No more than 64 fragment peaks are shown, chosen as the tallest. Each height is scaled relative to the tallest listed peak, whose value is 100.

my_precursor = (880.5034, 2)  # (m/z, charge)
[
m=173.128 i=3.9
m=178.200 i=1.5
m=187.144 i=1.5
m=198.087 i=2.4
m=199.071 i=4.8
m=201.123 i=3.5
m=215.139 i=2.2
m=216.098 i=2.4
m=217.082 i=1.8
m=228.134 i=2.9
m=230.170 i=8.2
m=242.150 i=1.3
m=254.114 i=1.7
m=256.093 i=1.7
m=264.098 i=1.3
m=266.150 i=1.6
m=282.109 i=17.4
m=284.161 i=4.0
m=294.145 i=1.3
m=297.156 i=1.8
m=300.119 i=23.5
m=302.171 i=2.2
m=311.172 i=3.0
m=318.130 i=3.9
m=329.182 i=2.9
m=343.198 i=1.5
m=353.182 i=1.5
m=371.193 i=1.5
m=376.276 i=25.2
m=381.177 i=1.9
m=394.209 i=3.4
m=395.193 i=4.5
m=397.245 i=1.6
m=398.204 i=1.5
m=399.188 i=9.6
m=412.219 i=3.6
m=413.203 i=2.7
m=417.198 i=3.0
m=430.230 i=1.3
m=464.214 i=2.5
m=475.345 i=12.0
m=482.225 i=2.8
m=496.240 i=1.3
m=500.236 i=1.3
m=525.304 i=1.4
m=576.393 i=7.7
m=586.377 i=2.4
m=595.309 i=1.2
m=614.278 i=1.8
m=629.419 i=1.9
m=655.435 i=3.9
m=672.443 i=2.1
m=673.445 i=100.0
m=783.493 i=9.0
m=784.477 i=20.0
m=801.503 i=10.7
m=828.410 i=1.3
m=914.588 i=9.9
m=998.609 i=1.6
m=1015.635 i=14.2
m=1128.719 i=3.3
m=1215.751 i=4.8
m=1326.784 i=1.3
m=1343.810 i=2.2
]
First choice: DTTVQSLTLQPTVK[TMT6plex]
Confidence: 99%
Calculated monoisotopic mass: 1758.9930 Da
Intensity explained: 83%
Backbone bonds with an ion: 12 of 13
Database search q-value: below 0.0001
Protein match: von Willebrand factor A domain-containing protein 8 (Vwa8, Q8CC88)
Precursor neutral mass: 1758.992 Da
Order not fixed by the main ion series: D1-T2
Ions assigned: 173.13 [int TV-CO], 187.14 [int LT-CO], 198.09 [int QS-H2O], 199.07 [b2-H2O], 201.12 [int TV], 215.14 [int LT], 216.10 [int QS], 217.08 [b2], 228.13 [int VQ], 230.17 [intact tag], 242.15 [int LQ], 284.16 [int TTV-H2O], 300.12 [b3-H2O], 302.17 [int TTV], 311.17 [int TVQ-H2O], 318.13 [b3], 329.18 [int TVQ], 343.20 [int TLQ], 376.28 [y1], 399.19 [b4-H2O], 417.20 [b4], 430.23 [int TTVQ], 475.35 [y2], 576.39 [y3], 614.28 [b6-H2O], 655.44 [y4-H2O], 673.45 [y4], 783.49 [y5-H2O], 784.48 [y5-NH3], 801.50 [y5], 828.41 [b8-H2O], 914.59 [y6], 998.61 [y7-NH3], 1015.64 [y7], 1128.72 [y8], 1215.75 [y9], 1326.78 [y10-NH3], 1343.81 [y10]

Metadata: Material from Mus musculus was analysed. The sample: run type: fraction series; material: liver; genotype: Hlcs floxed; time: 24 h fasted; tmt mix: eGFP-injected control and iCre-injected Hlcs liver knockout; fraction: 15. The enzyme used for digestion was trypsin. Acquisition: HCD on Orbitrap Fusion Lumos.